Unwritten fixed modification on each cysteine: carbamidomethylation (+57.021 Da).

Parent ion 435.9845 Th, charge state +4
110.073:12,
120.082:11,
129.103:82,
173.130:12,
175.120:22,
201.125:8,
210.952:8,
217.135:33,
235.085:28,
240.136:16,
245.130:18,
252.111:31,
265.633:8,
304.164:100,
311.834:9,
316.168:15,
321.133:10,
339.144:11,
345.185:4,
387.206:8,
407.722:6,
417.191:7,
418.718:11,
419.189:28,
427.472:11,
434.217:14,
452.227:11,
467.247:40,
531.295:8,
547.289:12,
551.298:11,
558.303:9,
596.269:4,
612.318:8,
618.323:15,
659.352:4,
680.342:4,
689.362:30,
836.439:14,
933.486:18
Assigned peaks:
ion	m/z
y1	175.12
y2	304.16
y3	419.19
y4	547.29
y5	618.32
y6	689.36
y6 2+	345.19
y7	836.44
y7 2+	418.72
y8	933.49
y8 2+	467.25
y8 3+	311.83
y9 2+	531.30
b2	252.11
b3	339.14
b4	452.23
b5	551.30
b6	680.34
y4-NH3 2+	265.63
b2-NH3	235.09
b3-H2O	321.13
b4-H2O	434.22
SL-CO internal	173.13
SL internal	201.13
PF-CO internal	217.14
PF internal	245.13
PFA internal	316.17
PFAA internal	387.21
imm(H)	110.07
imm(F)	120.08
Peptide matches:
* NHSLVEKPFAAKDER | 99%
Modifications: none
Chemical formula: C76H121N23O24
Source protein: Four and a half LIM domains protein 5 (FHL5, Q5TD97)
Residues: 73-87
Organism: Homo sapiens
Precursor neutral mass: 1739.909 Da

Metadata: The biological source of the sample is Homo sapiens. Fragmented using HCD.